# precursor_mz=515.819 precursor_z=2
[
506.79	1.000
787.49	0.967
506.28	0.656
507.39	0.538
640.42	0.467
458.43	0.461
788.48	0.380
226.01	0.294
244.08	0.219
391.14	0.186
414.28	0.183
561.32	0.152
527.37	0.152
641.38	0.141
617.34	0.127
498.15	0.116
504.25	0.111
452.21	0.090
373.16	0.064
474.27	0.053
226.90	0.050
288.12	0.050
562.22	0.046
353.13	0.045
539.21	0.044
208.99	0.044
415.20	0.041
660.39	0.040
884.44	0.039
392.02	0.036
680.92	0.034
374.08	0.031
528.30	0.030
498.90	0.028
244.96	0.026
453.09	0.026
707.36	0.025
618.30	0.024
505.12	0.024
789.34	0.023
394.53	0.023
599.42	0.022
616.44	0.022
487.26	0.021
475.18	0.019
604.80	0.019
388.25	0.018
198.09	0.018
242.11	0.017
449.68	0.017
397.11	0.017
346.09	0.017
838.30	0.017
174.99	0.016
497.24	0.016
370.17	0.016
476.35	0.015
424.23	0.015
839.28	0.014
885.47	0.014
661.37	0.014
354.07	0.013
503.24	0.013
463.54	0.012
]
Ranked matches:
* DKFIIPGLK - confident
PTMs: none
Formula: C50H83N11O12
Share of listed intensity explained: 67%
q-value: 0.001
Source protein: Apolipoprotein B-100 (APOB, P04114)
Protein positions: 3728-3736
Observed mass: 1029.623 Da
Peptide ends: one end was not made by the enzyme
Fragment assignments:
mz,ion
414.28,y4
527.37,y5
640.42,y6
787.49,y7
458.43,y8++
244.08,b2
391.14,b3
504.25,b4
617.34,b5
884.44,b8
226.01,b2-H2O
373.16,b3-H2O
487.26,b4-NH3
599.42,b5-H2O
506.79,parent-H2O++
392.02,b3 iso1
415.20,y4 iso1
505.12,b4 iso1
528.30,y5 iso1
618.30,b5 iso1
641.38,y6 iso1
788.48,y7 iso1
885.47,b8 iso1

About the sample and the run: The sample originates from Homo sapiens. Protease for the digest: trypsin. Run on LTQ Orbitrap Velos. MS2 resolution: low (0.5 m/z tolerance).